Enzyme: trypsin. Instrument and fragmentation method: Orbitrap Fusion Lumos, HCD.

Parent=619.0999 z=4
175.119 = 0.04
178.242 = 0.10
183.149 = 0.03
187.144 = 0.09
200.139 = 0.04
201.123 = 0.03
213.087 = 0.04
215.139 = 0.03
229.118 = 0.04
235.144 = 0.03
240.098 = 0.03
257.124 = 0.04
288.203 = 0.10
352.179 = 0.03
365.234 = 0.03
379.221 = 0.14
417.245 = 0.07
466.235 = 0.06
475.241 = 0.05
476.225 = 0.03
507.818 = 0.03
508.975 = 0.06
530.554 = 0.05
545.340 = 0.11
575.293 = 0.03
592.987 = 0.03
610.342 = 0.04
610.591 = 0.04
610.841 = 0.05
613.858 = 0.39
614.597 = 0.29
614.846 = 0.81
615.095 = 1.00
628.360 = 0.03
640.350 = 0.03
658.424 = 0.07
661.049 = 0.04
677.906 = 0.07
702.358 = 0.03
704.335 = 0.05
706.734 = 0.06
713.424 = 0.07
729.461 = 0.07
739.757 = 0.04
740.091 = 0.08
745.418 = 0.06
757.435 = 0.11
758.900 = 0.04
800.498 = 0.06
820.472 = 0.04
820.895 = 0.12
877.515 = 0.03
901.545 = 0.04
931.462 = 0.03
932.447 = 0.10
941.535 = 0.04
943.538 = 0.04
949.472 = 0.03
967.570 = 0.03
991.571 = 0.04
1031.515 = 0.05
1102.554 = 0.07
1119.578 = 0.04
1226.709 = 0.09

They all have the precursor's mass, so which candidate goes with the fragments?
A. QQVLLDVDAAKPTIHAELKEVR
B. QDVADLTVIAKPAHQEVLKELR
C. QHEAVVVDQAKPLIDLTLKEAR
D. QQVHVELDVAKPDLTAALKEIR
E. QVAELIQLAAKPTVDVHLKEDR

D
b and y ions that find a matching peak: 4 for A, 5 for B, 1 for C, 24 for D and 1 for E.

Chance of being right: 0.99
Annotated peaks:
y1	175.119
y2	288.203
y3	417.245
y4	545.340
y5	658.424
y6	729.461
y6^2	365.234
y7	800.498
y8	901.545
y9^2	507.818
y11	1226.709
y11^2	613.858
y12^2	677.906
y13^2	713.424
y14^3	508.975
y15^2	820.472
y17^2	941.535
y18^3	661.049
y19^3	706.734
y20^3	739.757
b2	257.124
b8	949.472
b8^2	475.241
b10	1119.578
b2-NH3	240.098
b4-NH3	476.225
b5-NH3	575.293
b6-NH3	704.335
b6-H2O^2	352.179
b8-H2O	931.462
b8-NH3	932.447
b8-H2O^2	466.235
b9-NH3	1031.515
b10-NH3	1102.554
p-H2O^4	614.597
p-NH3^4	614.846
LT-CO internal	187.144
AK internal	200.139
VE-CO internal	201.123
PD internal	213.087
LT internal	215.139
VE internal	229.118
p-NH3^4 M+1	615.095
y20^3 M+1	740.091